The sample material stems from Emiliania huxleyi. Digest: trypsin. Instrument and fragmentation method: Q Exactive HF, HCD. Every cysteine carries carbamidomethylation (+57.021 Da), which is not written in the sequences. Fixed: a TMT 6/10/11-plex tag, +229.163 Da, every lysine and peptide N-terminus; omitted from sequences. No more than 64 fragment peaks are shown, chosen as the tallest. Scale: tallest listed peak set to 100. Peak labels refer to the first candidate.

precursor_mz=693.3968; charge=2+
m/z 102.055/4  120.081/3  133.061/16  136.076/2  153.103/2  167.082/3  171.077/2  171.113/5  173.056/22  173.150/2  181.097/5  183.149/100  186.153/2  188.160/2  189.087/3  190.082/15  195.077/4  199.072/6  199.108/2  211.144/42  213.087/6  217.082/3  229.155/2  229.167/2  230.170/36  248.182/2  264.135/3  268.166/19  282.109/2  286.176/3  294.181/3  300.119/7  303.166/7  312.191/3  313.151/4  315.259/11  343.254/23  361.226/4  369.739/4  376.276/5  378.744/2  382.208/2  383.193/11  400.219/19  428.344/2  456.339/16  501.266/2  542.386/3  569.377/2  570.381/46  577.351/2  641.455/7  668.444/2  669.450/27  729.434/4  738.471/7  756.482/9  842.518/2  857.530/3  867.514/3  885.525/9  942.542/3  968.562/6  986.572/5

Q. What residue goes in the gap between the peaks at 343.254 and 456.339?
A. The interval measures 113.085 and matches leucine or isoleucine (L/I), residue mass 113.084.

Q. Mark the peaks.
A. immonium E = 102.055 | y(1) = 133.061 | internal LG = 171.113 | y(2)-NH3 = 173.056 | internal TP-H2O = 181.097 | internal PL-CO = 183.149 | internal SE-CO = 189.087 | y(2) = 190.082 | internal SE-H2O = 199.072 | internal TP = 199.108 | internal PL = 211.144 | internal SE = 217.082 | whole tag = 230.170 | internal PLG = 268.166 | internal TPL-H2O = 294.181 | y(3) = 303.166 | internal TPL = 312.191 | a(1) = 315.259 | b(1) = 343.254 | y(4)-H2O = 382.208 | y(4)-NH3 = 383.193 | y(4) = 400.219 | a(2) = 428.344 | b(2) = 456.339 | y(5) = 501.266 | a(3) = 542.386 | b(3) = 570.381 | a(4) = 641.455 | b(4) = 669.450 | b(5)-H2O = 738.471 | b(5) = 756.482 | a(6) = 857.530 | b(6)-H2O = 867.514 | b(6) = 885.525 | b(7)-H2O = 968.562 | b(7) = 986.572

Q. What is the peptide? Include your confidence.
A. ILNVSETPLGN (confidence 99%)